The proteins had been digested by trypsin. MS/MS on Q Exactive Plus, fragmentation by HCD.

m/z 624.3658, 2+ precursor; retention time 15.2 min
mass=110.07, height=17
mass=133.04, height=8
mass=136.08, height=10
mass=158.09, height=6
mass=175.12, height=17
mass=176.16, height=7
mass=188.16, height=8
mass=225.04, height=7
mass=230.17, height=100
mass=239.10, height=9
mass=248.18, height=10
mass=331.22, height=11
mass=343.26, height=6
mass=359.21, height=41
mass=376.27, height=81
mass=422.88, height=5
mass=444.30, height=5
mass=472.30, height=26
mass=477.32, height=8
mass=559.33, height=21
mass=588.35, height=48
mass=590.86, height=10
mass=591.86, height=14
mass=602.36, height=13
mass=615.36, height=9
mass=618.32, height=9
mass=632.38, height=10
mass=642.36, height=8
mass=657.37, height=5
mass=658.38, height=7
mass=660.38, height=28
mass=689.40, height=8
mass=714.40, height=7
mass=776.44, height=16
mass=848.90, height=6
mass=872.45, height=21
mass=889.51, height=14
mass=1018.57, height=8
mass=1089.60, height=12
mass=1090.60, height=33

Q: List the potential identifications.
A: [+229.1629]-ELSTPDK[+229.1629] [0.99]

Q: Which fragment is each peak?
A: 230.17: cleaved tag | 331.22: a1 | 359.21: b1 | 376.27: y1 | 444.30: a2 | 472.30: b2 | 559.33: b3 | 588.35: y3 | 615.36: precursor-H2O^2+ | 632.38: a4 | 642.36: b4-H2O | 660.38: b4 | 689.40: y4 | 776.44: y5 | 872.45: b6 | 889.51: y6

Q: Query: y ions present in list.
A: y1, y3, y4, y5 and y6.

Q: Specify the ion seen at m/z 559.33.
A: At m/z 559.33: b3, corresponding to the first 3 residues (ELS), charge 1+.

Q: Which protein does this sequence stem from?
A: Pleckstrin homology domain containing A6 (PLEKHA6, A0A8V1A417), residues 1076 to 1082.